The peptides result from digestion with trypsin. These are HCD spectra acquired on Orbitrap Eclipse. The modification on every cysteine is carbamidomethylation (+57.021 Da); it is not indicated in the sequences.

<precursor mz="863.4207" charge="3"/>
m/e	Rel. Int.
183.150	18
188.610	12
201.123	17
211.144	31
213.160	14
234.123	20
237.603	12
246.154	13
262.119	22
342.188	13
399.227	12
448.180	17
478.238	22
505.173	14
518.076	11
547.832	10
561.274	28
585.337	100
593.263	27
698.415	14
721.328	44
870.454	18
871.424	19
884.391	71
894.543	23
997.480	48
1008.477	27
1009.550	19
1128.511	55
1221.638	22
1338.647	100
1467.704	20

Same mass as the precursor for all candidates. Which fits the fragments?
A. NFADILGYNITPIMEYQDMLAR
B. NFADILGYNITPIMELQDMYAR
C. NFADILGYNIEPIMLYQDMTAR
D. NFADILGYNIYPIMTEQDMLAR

Final answer: C, NFADILGYNIEPIMLYQDMTAR.

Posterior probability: 99%
Assigned peaks:
183.150,internal PI-CO
211.144,internal PI
234.123,a2+
246.154,y2+
262.119,b2+
448.180,b4+
478.238,y4+
561.274,b5+
593.263,y5+
721.328,y6+
884.391,y7+
997.480,y8+
1008.477,b9+
1128.511,y9+
1338.647,y11+
1467.704,y12+